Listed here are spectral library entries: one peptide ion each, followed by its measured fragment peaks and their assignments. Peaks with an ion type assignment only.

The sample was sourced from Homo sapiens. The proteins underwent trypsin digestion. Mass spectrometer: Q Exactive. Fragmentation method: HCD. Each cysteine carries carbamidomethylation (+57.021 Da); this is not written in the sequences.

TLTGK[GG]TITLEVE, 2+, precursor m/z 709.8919
1) 102.056|10.5 <imm. E>
2) 130.050|6.4 <y1-H2O>
3) 148.061|45.5 <y1>
4) 187.145|100.0 <a2>
5) 197.129|4.0 <b2-H2O>
6) 215.139|48.6 <b2>
7) 229.119|7.2 <y2-H2O>
8) 243.134|10.0 <internal-LE>
9) 247.129|41.7 <y2>
10) 298.177|3.2 <b3-H2O>
11) 316.187|6.1 <b3>
12) 344.181|7.4 <internal-TLE>
13) 401.216|6.8 <internal-TGK[GG]>
14) 502.264|3.0 <internal-TGK[GG]T>
15) 514.301|2.9 <internal-LTGK[GG]>
16) 558.324|2.6 <internal-K[GG]TIT>
17) 597.337|5.6 <b5-H2O>
18) 615.348|8.2 <b5>
19) 698.387|3.7 <b6-H2O>
20) 716.396|4.3 <b6>
21) 811.469|4.4 <b7-H2O>
22) 829.480|5.7 <b7>
23) 930.531|2.7 <b8>
Conf.: near certain

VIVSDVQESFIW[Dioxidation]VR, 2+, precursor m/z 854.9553
1) 101.072|22.0 <imm. Q>
2) 102.056|9.6 <imm. E>
3) 120.081|48.4 <imm. F>
4) 159.092|7.9 <imm. W>
5) 175.119|31.3 <y1>
6) 185.165|97.9 <a2>
7) 187.108|14.2 <internal-VS>
8) 213.160|100.0 <b2>
9) 228.135|12.4 <internal-VQ>
10) 258.109|12.8 <internal-QE>
11) 274.188|9.8 <y2>
12) 284.125|10.7 <internal-VSD-H2O>
13) 302.135|23.6 <internal-VSD>
14) 312.229|12.5 <b3>
15) 401.204|12.3 <internal-VSDV>
16) 475.231|21.5 <y3-NH3>
17) 492.258|13.7 <y3>
18) 514.290|10.7 <b5>
19) 839.444|23.3 <y6>
20) 968.488|20.5 <y7>
21) 1096.546|23.4 <y8>
22) 1195.614|10.3 <y9>
23) 1397.678|12.0 <y11>
Conf.: very likely